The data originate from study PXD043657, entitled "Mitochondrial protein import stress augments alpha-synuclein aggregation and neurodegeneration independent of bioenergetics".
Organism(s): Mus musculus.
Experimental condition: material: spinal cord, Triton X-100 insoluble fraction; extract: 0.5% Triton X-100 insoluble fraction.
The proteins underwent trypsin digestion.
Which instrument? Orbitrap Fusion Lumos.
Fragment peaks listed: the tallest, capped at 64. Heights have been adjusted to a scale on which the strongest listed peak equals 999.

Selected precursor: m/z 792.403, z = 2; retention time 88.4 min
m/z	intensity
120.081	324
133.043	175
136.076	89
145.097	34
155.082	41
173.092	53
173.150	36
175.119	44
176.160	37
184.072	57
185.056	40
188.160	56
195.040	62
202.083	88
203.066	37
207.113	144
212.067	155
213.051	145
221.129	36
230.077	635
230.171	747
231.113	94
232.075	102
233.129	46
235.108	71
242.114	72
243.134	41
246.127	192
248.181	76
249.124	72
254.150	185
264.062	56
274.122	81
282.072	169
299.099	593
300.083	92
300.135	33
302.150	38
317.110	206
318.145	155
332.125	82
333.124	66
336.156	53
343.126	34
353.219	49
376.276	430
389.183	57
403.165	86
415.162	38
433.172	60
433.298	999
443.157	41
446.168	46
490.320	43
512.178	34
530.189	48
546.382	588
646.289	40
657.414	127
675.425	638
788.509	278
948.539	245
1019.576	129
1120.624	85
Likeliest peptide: NDSFTAC[+57.0215]IELGK[+229.1629] (99%)
Modified residues: carbamidomethylation on C7 and a TMT 6/10/11-plex tag on K12
Chemical formula: C65[13C]4H111N16[15N]O23S
Theoretical neutral mass: 1582.7864 Da
Share of listed intensity explained: 84%
Protein match: Spectrin beta chain, non-erythrocytic 1 (Sptbn1, Q62261)
Location: 1964-1975
Precursor neutral mass: 1582.791 Da
Residues whose order the peaks leave open: N1-D2
Peak labels: 120.081 [imm(F)] | 133.043 [imm(C(cam))] | 145.097 [int TA-CO] | 155.082 [int TA-H2O] | 173.092 [int TA] | 185.056 [int DS-H2O] | 202.083 [a2] | 203.066 [int DS] | 207.113 [int SF-CO] | 212.067 [b2-H2O] | 213.051 [b2-NH3] | 221.129 [int FT-CO] | 230.077 [b2] | 230.171 [intact tag] | 231.113 [int FT-H2O] | 232.075 [int AC[+57.0215]] | 235.108 [int SF] | 243.134 [int IE] | 246.127 [int C[+57.0215]I-CO] | 249.124 [int FT] | 274.122 [int C[+57.0215]I] | 299.099 [b3-H2O] | 300.083 [b3-NH3] | 317.110 [b3] | 318.145 [int SFT-H2O] | 333.124 [int TAC[+57.0215]] | 336.156 [int SFT] | 376.276 [y1] | 403.165 [int C[+57.0215]IE] | 433.298 [y2] | 446.168 [b4-H2O] | 546.382 [y3] | 657.414 [y4-H2O] | 675.425 [y4] | 788.509 [y5] | 948.539 [y6] | 1019.576 [y7] | 1120.624 [y8]